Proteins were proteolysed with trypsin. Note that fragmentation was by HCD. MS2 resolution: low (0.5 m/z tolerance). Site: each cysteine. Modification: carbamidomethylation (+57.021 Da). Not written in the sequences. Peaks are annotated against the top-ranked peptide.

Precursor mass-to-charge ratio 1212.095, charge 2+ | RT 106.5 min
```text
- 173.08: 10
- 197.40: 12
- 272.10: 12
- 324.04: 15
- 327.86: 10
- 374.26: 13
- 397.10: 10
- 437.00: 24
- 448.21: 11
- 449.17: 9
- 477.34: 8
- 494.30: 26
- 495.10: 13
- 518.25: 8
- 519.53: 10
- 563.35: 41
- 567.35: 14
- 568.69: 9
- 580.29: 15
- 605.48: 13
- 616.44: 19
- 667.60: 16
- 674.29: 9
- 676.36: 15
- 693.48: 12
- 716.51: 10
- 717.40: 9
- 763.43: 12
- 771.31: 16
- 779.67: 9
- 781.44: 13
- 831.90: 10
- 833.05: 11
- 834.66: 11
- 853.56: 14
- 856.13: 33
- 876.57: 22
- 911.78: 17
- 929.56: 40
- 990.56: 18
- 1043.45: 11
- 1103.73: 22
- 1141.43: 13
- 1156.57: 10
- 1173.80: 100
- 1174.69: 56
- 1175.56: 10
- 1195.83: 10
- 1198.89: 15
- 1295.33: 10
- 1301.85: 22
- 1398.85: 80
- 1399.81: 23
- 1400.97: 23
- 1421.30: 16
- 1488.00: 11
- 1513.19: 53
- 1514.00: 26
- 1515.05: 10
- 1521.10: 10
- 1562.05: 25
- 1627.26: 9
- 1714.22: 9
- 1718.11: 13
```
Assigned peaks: 616.44 (y5), 929.56 (y8 +PTD), 1173.80 (y10 +PF), 1301.85 (y11 +Q), 1398.85 (y12 +P), 1513.19 (y13 +N), 911.78 (b9), 494.30 (b5-NH3), 580.29 (b6-H2O), 693.48 (b7-H2O), 781.44 (b8-NH3), 1174.69 (y10 13C), 1399.81 (y12 13C), 1514.00 (y13 13C)
Sequence: QPDLGSLSINPQPFPTDQDTPR [high]
PTMs: none; Calculated mass: 2422.1765 Da; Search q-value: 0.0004; Stretches of unproven order: Q1-I9, P13-F14, P15-D17, Q18-R22